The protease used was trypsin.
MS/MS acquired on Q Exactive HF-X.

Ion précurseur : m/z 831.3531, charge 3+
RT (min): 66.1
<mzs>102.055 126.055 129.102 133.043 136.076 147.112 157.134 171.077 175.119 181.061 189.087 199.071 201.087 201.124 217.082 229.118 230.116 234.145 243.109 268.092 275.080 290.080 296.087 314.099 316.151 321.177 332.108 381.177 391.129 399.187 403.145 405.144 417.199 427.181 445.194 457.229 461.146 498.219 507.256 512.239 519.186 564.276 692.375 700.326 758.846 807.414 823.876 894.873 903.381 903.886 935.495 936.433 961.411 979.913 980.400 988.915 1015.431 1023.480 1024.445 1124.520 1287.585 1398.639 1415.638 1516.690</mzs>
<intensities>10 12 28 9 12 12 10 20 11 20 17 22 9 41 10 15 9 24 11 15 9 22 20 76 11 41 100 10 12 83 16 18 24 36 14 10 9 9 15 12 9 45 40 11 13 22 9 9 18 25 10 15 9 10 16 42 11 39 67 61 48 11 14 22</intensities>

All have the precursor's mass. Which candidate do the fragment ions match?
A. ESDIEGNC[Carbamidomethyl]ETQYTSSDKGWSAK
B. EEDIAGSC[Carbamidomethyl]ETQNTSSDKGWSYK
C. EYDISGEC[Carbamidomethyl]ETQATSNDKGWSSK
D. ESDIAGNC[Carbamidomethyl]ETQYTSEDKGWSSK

D: ESDIAGNC[Carbamidomethyl]ETQYTSEDKGWSSK. The b and y ion matches total 5 for A, 1 for B, 7 for C and 20 for D.

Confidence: 99%
Annotation: 102.055: a1+; 129.102: y1-H2O+; 133.043: imm. C(cam); 136.076: imm. Y; 147.112: y1+; 189.087: a2+; 199.071: b2-H2O+; 201.124: internal DI-CO; 217.082: b2+; 229.118: internal DI; 234.145: y2+; 243.109: internal AGN; 275.080: internal NC[Carbamidomethyl]; 290.080: internal C[Carbamidomethyl]E; 314.099: b3-H2O+; 316.151: internal SDI; 321.177: y3+; 332.108: b3+; 391.129: internal C[Carbamidomethyl]ET; 417.199: a4+; 427.181: b4-H2O+; 445.194: b4+; 461.146: internal GNC[Carbamidomethyl]E; 498.219: b5-H2O+; 507.256: y4+; 512.239: y9++; 519.186: internal C[Carbamidomethyl]ETQ; 564.276: y5+; 692.375: y6+; 758.846: y13++; 894.873: y15-NH3++; 903.381: y15++; 903.886: y15++ isotope; 936.433: y8+; 979.913: y17-H2O++; 980.400: y17-NH3++; 988.915: y17++; 1015.431: y18-H2O++; 1023.480: y9+; 1024.445: y18++; 1124.520: y10+; 1287.585: y11+; 1415.638: y12+; 1516.690: y13+